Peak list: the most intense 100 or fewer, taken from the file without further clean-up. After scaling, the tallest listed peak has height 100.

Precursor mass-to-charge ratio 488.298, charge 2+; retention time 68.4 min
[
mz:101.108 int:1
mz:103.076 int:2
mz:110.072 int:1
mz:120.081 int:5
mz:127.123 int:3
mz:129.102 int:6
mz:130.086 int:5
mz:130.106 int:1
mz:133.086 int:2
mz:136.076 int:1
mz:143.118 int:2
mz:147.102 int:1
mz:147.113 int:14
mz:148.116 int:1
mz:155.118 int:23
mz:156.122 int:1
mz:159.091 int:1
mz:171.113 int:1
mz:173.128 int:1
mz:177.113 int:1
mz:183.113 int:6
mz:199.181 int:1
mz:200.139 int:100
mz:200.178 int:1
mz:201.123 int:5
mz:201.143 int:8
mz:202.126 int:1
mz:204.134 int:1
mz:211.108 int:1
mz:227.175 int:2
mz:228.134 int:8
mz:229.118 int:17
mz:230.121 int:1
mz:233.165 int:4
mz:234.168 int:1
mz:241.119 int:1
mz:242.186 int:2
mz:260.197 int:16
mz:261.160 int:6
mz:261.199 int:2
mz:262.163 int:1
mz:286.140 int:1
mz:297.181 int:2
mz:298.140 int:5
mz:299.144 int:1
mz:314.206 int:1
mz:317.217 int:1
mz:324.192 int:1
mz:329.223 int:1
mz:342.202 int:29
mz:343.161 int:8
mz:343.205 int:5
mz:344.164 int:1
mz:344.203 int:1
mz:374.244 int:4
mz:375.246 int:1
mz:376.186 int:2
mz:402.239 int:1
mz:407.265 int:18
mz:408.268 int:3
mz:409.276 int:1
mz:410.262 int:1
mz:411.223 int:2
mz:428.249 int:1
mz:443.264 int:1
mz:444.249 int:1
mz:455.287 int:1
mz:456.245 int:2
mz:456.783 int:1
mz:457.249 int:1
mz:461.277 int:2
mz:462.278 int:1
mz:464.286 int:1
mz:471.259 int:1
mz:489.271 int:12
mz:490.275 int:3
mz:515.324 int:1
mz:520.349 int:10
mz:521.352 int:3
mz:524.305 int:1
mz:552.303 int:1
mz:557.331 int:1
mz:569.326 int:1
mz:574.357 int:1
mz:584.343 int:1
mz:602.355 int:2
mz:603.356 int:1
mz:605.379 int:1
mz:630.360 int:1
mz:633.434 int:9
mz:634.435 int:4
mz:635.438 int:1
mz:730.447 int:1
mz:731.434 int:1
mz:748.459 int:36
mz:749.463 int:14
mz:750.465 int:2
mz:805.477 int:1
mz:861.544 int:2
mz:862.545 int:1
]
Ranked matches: {"[+57.0215]-GLDLLFLK": "probable, 85%"}
Modified residues: carbamidomethylation on the N-terminus; Chemical formula: C47H78N10O12; Theoretical neutral mass: 974.5801 Da; Share of listed intensity explained: 83%; Cleavages seen: 7 of 7; Precursor neutral mass: 974.581 Da; Stretches of unproven order: none
Peak assignments:
101.108	immonium K
120.081	immonium F
129.102	y1-H2O
130.086	y1-NH3
130.106	y1-H2O M+1
147.113	y1
148.116	y1 M+1
199.181	int. LL-CO
200.139	a2
201.123	int. LD-CO
201.143	a2 M+1
202.126	int. LD-CO M+1
227.175	int. LL
228.134	b2
229.118	int. LD
230.121	int. LD M+1
233.165	int. LF-CO
234.168	int. LF-CO M+1
242.186	y2-H2O
260.197	y2
261.160	int. LF
261.199	y2 M+1
262.163	int. LF M+1
317.217	y5++
342.202	int. LDL
343.161	b3
343.205	int. LDL M+1
344.164	b3 M+1
374.244	int. LLF
375.246	int. LLF M+1
407.265	y3
408.268	y3 M+1
428.249	a4
455.287	int. LDLL
456.245	b4
457.249	b4 M+1
489.271	int. DLLF
490.275	int. DLLF M+1
520.349	y4
521.352	y4 M+1
569.326	b5
633.434	y5
634.435	y5 M+1
635.438	y5 M+2
730.447	y6-H2O
731.434	y6-NH3
748.459	y6
749.463	y6 M+1
750.465	y6 M+2
861.544	y7
862.545	y7 M+1

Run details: Species listed for the study: Homo sapiens and Mus musculus. Experimental condition: strain: 4T1 (breast cancer cell line); material: exosomes from cell culture supernatant; extract: sequential ultracentrifugation, tryptic digest. The protease used was trypsin. Fragmented using HCD.